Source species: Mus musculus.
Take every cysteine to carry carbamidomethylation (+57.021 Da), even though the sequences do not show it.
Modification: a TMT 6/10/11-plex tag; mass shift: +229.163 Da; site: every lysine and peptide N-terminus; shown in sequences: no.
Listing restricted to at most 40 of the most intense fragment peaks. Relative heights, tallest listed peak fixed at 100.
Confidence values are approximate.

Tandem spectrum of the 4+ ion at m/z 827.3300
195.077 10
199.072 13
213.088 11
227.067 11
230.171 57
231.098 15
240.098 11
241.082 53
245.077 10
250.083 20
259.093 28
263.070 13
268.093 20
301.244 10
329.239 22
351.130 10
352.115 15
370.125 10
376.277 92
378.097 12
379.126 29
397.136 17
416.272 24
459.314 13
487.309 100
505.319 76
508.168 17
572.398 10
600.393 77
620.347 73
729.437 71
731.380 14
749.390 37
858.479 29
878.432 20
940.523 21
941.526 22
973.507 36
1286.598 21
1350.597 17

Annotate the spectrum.
227.067  internal ED-H2O
230.171  cleaved tag
231.098  internal EE-CO
241.082  internal EE-H2O
245.077  internal ED
259.093  internal EE
263.070  internal DM[+15.9949]
301.244  a(1)
329.239  b(1)
376.277  y(1)
378.097  internal DM[+15.9949]D
416.272  b(2)
459.314  a(3)
487.309  b(3)
505.319  y(2)
572.398  a(4)
600.393  b(4)
620.347  y(3)
729.437  b(5)
731.380  y(4)-H2O
749.390  y(4)
858.479  b(6)
878.432  y(5)
973.507  b(7)
1286.598  b(10)-CH4SO
1350.597  b(10)

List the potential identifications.
VSALEEDM[+15.9949]DDVES[+79.9663]S[+79.9663]EEEEEEDEK - almost certain

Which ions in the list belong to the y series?
y1, y2, y3, y4 and y5.